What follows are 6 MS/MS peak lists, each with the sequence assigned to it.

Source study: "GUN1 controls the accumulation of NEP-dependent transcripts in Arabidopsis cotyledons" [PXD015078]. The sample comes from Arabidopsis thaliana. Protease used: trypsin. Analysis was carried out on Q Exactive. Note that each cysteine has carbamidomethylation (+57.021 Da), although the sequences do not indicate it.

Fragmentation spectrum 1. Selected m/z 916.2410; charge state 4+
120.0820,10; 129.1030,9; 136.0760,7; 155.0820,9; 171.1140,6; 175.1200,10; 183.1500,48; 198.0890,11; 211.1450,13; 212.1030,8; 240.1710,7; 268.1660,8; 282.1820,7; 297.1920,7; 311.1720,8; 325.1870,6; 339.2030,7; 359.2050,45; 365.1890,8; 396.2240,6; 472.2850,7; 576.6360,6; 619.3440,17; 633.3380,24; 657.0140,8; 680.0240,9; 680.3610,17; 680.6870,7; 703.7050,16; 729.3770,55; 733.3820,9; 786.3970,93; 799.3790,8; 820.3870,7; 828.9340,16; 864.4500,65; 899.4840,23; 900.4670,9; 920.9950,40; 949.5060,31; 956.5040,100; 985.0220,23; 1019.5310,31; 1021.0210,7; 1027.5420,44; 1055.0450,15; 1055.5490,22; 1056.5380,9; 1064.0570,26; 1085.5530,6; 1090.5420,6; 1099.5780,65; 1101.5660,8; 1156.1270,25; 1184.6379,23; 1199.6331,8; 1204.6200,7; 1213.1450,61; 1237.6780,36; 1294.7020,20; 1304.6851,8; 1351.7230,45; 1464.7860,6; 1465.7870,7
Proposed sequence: TALGPHQDLQSRPSPAALGASAALGGPIAGLGPCLPSR - 99%
Peak annotations: y9 = 956.5040, y7 = 786.3970, b17²⁺ = 864.4500, b23²⁺ = 1099.5780, b26²⁺ = 1213.1450, y6 = 729.3770, internal-PI-CO = 183.1500, y14 = 1351.7230, y3 = 359.2050, y10 = 1027.5420, b18²⁺ = 920.9950, y12 = 1237.6780, b19²⁺ = 949.5060, b21-H2O²⁺ = 1019.5310, b22²⁺ = 1064.0570, b24²⁺ = 1156.1270, b19³⁺ = 633.3380, b20²⁺ = 985.0220, b25²⁺ = 1184.6379, y8 = 899.4840, b22-NH3²⁺ = 1055.5490, y13 = 1294.7020, y12²⁺ = 619.3440, b16²⁺ = 828.9340, b22-H2O²⁺ = 1055.0450, internal-PI = 211.1450, y1 = 175.1200, b2-H2O = 155.0820, b23³⁺ = 733.3820, b12 = 1304.6851, b20³⁺ = 657.0140, internal-GGP = 212.1030, y6²⁺ = 365.1890, b3-H2O = 268.1660, internal-ALGP = 339.2030, y4 = 472.2850, b26-NH3²⁺ = 1204.6200, internal-PIA = 282.1820, b4-H2O = 325.1870, internal-LG = 171.1140, b17³⁺ = 576.6360

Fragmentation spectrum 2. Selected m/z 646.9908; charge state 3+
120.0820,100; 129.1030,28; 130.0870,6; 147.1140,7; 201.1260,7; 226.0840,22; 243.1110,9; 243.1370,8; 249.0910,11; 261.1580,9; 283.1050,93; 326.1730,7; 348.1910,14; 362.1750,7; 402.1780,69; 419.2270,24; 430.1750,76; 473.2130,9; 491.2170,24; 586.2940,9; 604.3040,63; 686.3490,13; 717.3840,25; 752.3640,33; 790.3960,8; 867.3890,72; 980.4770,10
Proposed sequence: TM[+15.9949]LELLNQLDGFEASNK - 99%
Peak annotations: imm(F) = 120.0820, y8 = 867.3890, b5 = 604.3040, y7 = 752.3640, y1-H2O = 129.1030, b6 = 717.3840, b4 = 491.2170, y4 = 419.2270, y3 = 348.1910, b2 = 249.0910, y9 = 980.4770, y2 = 261.1580, b5-H2O = 586.2940, internal-NQ = 243.1110, b4-H2O = 473.2130, internal-LE = 243.1370, y1 = 147.1140, b3 = 362.1750, y1-NH3 = 130.0870

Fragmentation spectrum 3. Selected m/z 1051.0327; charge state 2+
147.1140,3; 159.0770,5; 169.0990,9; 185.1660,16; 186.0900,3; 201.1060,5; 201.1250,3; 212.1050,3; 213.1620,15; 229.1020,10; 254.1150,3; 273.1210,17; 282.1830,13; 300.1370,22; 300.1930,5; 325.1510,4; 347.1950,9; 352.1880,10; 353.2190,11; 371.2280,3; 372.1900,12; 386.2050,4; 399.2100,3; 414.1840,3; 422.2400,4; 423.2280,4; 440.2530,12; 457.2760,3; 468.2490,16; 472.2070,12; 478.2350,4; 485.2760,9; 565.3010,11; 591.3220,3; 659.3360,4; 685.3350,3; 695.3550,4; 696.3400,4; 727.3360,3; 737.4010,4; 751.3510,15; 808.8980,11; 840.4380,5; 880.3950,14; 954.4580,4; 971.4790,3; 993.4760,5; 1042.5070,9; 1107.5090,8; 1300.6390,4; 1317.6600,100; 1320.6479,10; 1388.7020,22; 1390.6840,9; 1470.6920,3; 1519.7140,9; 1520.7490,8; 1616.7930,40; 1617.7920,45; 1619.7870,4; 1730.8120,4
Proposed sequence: VLSANPMAPLNIECLMAEK - 99%
Peak annotations: y11 = 1317.6600, y14+i = 1617.7920, y14 = 1616.7930, internal-PMA = 300.1370, y12 = 1388.7020, internal-SAN = 273.1210, a2 = 185.1660, b5-NH3 = 468.2490, y6 = 751.3510, b2 = 213.1620, y7 = 880.3950, b3-H2O = 282.1830, b4-H2O = 353.2190, y14²⁺ = 808.8980, b6-NH3 = 565.3010, internal-PM = 229.1020, precursor-NH3²⁺ = 1042.5070, y13 = 1519.7140, internal-AP = 169.0990, y3 = 347.1950, b5 = 485.2760, y9 = 1107.5090, b3 = 300.1930, internal-SA = 159.0770, y8 = 993.4760, internal-PM-CO = 201.1060, b7-H2O = 695.3550, y11-NH3 = 1300.6390, y11²⁺ = 659.3360, internal-LSAN = 386.2050, y4 = 478.2350, y15 = 1730.8120, b7-NH3 = 696.3400, internal-ANPM = 414.1840, internal-LS = 201.1250, b4 = 371.2280, internal-NP = 212.1050, y5 = 591.3220, y1 = 147.1140, a5 = 457.2760, internal-AN = 186.0900

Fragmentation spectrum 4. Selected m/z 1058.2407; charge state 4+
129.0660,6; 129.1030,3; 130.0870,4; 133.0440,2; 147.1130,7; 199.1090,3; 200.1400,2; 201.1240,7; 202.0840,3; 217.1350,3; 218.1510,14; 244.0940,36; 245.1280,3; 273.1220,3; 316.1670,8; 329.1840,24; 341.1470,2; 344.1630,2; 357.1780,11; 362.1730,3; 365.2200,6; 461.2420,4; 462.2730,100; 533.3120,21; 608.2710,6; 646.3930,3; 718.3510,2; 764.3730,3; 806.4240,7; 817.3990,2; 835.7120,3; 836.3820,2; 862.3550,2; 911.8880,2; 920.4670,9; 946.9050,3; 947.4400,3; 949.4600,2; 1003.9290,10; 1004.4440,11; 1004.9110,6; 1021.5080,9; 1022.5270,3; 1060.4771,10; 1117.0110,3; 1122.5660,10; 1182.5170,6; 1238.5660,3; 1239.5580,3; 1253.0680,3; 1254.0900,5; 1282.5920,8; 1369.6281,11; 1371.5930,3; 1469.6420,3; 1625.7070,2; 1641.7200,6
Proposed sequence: GADIPTYVM[+15.9949]GVNEQDYGHDVANIISNASCTTNCLAPFAK - 99%
Peak annotations: y4 = 462.2730, b3 = 244.0940, a4 = 329.1840, y5 = 533.3120, y2 = 218.1510, y12 = 1369.6281, b4 = 357.1780, y10 = 1122.5660, y9 = 1021.5080, y8 = 920.4670, y11 = 1282.5920, internal-APF = 316.1670, y2-NH3 = 201.1240, y1 = 147.1130, y7 = 806.4240, y3 = 365.2200, b2 = 129.0660, internal-PTYV = 461.2420, y1-NH3 = 130.0870, internal-PTY = 362.1730, internal-PT = 199.1090, internal-PF-CO = 217.1350, y1-H2O = 129.1030, internal-PF = 245.1280, y6 = 646.3930, internal-SNA = 273.1220, b23²⁺ = 1238.5660, internal-SN = 202.0840, imm(C(cam)) = 133.0440, y2-H2O = 200.1400, internal-PTY-H2O = 344.1630, b7 = 718.3510

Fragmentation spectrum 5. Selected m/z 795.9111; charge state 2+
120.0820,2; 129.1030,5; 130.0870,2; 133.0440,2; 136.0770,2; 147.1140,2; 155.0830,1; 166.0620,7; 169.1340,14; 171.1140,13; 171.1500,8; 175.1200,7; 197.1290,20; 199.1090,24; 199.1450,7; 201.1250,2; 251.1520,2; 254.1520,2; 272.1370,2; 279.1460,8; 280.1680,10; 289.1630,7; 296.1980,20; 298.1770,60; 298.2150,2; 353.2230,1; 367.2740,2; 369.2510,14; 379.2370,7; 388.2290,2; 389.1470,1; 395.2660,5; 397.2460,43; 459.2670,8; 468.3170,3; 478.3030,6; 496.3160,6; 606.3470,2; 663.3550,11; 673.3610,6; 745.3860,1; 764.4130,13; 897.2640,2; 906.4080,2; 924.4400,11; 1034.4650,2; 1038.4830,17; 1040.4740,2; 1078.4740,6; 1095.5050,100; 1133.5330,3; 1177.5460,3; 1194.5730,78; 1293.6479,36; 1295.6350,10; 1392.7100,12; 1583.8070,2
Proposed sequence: TPVVVGNCTGFAVNR - 99%
Peak annotations: y10 = 1095.5050, y11 = 1194.5730, b3 = 298.1770, b4 = 397.2460, y12 = 1293.6479, b2 = 199.1090, internal-PVV = 296.1980, internal-PV = 197.1290, y9 = 1038.4830, a4 = 369.2510, internal-PV-CO = 169.1340, y7 = 764.4130, a2 = 171.1140, y13 = 1392.7100, y6 = 663.3550, y8 = 924.4400, b3-H2O = 280.1680, internal-VV-CO = 171.1500, y4 = 459.2670, b4-H2O = 379.2370, y1 = 175.1200, internal-VV = 199.1450, y2 = 289.1630, b5 = 496.3160, y10-NH3 = 1078.4740, b5-H2O = 478.3030, internal-PVVV = 395.2660, y11-NH3 = 1177.5460, a5 = 468.3170, imm(F) = 120.0820, y3 = 388.2290, internal-VVV = 298.2150, imm(C(cam)) = 133.0440, y2-NH3 = 272.1370, y14²⁺ = 745.3860

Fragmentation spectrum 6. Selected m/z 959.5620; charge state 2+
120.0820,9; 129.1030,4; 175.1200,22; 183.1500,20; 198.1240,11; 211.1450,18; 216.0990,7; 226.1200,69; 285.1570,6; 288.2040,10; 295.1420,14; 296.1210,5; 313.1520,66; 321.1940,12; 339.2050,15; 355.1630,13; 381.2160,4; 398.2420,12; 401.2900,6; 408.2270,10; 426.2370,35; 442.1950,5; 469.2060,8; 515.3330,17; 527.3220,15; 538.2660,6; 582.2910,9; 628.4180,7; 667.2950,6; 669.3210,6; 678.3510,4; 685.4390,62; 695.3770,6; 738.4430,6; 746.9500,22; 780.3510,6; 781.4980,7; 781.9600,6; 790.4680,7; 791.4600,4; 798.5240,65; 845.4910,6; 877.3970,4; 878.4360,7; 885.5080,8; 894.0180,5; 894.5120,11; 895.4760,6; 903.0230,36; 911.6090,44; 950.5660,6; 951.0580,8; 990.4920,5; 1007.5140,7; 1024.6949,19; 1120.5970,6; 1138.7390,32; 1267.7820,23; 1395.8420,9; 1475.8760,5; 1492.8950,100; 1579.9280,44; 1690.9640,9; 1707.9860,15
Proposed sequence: IPQSPQENLILGLNLLR - 99%
Peak annotations: y13 = 1492.8950, internal-PQ = 226.1200, internal-PQS = 313.1520, y7 = 798.5240, y6 = 685.4390, y14 = 1579.9280, y8 = 911.6090, y16²⁺ = 903.0230, b4 = 426.2370, y10 = 1138.7390, y11 = 1267.7820, y1 = 175.1200, y13²⁺ = 746.9500, a2 = 183.1500, y9 = 1024.6949, b2 = 211.1450, y4 = 515.3330, b3 = 339.2050, y15 = 1707.9860, internal-PQS-H2O = 295.1420, internal-PQE = 355.1630, b3-H2O = 321.1940, a4 = 398.2420, internal-PQ-CO = 198.1240, y16-NH3²⁺ = 894.5120, y2 = 288.2040, b4-H2O = 408.2270, internal-PQENL = 582.2910, y15-NH3 = 1690.9640, y12 = 1395.8420, internal-PQEN = 469.2060, precursor-NH3²⁺ = 951.0580, internal-QS = 216.0990, y5 = 628.4180, y14²⁺ = 790.4680, b9 = 1007.5140, y7-NH3 = 781.4980, internal-PQENLI = 695.3770, y15-H2O²⁺ = 845.4910, b10 = 1120.5970, precursor-H2O²⁺ = 950.5660, internal-PQSPQ = 538.2660, y14-NH3²⁺ = 781.9600, y3 = 401.2900, y13-NH3²⁺ = 738.4430, internal-GLN = 285.1570, y13-NH3 = 1475.8760, b9-NH3 = 990.4920, y16-H2O²⁺ = 894.0180, internal-SPQE = 442.1950